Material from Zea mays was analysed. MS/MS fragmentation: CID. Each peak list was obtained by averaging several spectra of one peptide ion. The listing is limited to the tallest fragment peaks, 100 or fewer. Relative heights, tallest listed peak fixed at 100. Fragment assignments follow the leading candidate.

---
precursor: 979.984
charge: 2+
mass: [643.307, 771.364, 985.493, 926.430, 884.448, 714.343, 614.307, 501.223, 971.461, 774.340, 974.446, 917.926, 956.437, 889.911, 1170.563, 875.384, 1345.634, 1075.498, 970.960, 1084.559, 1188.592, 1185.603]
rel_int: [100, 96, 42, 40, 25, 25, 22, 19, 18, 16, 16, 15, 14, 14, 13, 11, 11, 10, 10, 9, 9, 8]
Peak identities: {"643.307": "y6", "714.343": "y7", "771.364": "y8", "884.448": "y9", "985.493": "y10", "1084.559": "y11", "1185.603": "y12", "1345.634": "y13", "501.223": "b5", "614.307": "b6", "774.340": "b7", "875.384": "b8", "974.446": "b9", "1075.498": "b10", "956.437": "b9-18", "1170.563": "b11-18", "970.960": "precursor-18(2+)", "971.461": "precursor-17(2+)"}
Peptide: GDTQVLC[+57.0215]TVTLGAPGDAQR [99%]
Mods: carbamidomethylation on C7; Chemical formula: C80H135N25O30S; Backbone bonds with an ion: 9 of 18; Residues whose order the peaks leave open: G1-V5, P14-R19